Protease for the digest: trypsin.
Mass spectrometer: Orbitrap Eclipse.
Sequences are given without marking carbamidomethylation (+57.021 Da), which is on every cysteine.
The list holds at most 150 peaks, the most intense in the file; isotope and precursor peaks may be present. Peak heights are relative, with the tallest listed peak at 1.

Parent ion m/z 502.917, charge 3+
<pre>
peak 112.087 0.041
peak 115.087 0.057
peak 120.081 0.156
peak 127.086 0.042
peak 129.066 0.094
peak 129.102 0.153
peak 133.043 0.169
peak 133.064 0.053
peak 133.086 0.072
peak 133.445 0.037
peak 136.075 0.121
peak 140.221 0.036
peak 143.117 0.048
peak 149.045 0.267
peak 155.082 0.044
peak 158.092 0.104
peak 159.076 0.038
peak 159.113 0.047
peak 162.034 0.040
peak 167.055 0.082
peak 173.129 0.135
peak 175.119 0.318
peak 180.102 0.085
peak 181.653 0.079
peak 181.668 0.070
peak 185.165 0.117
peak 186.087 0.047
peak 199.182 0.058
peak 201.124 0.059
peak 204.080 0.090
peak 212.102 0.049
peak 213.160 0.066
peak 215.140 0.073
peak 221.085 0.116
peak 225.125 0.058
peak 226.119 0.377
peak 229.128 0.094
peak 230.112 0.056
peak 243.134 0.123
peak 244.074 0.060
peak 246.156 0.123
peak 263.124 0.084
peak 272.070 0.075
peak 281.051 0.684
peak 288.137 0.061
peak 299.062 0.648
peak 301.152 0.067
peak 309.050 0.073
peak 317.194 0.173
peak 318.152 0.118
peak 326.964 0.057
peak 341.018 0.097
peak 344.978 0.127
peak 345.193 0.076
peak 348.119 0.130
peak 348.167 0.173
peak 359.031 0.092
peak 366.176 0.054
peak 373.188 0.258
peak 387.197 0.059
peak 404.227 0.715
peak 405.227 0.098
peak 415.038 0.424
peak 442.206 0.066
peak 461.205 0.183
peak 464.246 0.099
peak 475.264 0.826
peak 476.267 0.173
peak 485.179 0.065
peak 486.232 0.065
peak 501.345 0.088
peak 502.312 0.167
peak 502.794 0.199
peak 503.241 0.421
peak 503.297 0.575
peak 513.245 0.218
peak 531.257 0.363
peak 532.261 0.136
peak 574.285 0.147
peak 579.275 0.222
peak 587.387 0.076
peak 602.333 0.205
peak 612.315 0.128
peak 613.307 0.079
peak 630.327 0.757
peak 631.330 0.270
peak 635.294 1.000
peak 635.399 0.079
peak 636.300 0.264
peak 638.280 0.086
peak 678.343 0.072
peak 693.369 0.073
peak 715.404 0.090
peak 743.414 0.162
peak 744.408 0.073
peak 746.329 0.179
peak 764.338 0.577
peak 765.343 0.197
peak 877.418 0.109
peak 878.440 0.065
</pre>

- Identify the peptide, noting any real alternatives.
  - PQFSAVLECASAAR (confidence 0.99)

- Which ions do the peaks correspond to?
  imm R-NH3 (112.087), imm F (120.081), imm C(cam) (133.043), y(1)-NH3 (158.092), SA internal (159.076), y(1) (175.119), VL-CO internal (185.165), ASA-H2O internal (212.102), VL internal (213.160), LE-CO internal (215.140), LE-H2O internal (225.125), b(2) (226.119), y(2)-NH3 (229.128), ASA internal (230.112), LE internal (243.134), y(2) (246.156), ASAA internal (301.152), y(3) (317.194), y(6)++ (318.152), a(3) (345.193), b(3) (373.188), y(4)-NH3 (387.197), y(4) (404.227), y(4) M+1 (405.227), b(4)-H2O (442.206), y(5) (475.264), y(5) M+1 (476.267), b(5)-H2O (513.245), b(5) (531.257), b(5) M+1 (532.261), a(6) (602.333), b(6)-H2O (612.315), b(6) (630.327), b(6) M+1 (631.330), y(6) (635.294), y(6) M+1 (636.300), b(7) (743.414), y(7)-H2O (746.329), y(7) (764.338), y(7) M+1 (765.343), y(8) (877.418)

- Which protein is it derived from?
  GMP reductase (guaB1, P9WKI3), residues 314 to 327.